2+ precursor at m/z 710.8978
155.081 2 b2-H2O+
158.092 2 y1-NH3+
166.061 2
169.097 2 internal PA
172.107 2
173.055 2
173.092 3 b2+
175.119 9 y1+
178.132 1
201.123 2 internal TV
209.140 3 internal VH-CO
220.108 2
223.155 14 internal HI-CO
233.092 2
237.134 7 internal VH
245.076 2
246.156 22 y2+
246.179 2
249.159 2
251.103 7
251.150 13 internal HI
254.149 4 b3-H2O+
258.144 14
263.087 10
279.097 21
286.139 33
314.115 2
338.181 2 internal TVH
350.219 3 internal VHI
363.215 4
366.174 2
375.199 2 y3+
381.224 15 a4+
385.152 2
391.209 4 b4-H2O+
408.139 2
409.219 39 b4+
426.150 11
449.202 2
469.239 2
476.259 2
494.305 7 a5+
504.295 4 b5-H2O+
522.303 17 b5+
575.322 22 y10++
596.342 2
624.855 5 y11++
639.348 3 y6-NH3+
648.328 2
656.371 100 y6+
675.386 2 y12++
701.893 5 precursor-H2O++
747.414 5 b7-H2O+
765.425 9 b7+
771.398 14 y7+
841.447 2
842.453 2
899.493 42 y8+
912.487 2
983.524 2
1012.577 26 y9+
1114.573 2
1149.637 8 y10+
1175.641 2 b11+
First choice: ATVHIKDPALEAR (almost certain)
Modifications: none
Formula: C62H105N19O19
Theoretical neutral mass: 1419.7834 Da
Precursor error: -1.7 ppm
Share of listed intensity explained: 74%
Cleavages seen: 10 of 12
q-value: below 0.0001
From protein: Uncharacterized protein (SPO3431, Q5LMY1)
Protein positions: 116-128

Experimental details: The study covers Alteromonas macleodii and Ruegeria pomeroyi DSS-3. Sample details: strain: DSS-3; material: cells; medium: acetate. Digest: trypsin. The instrument in this experiment was Orbitrap Fusion.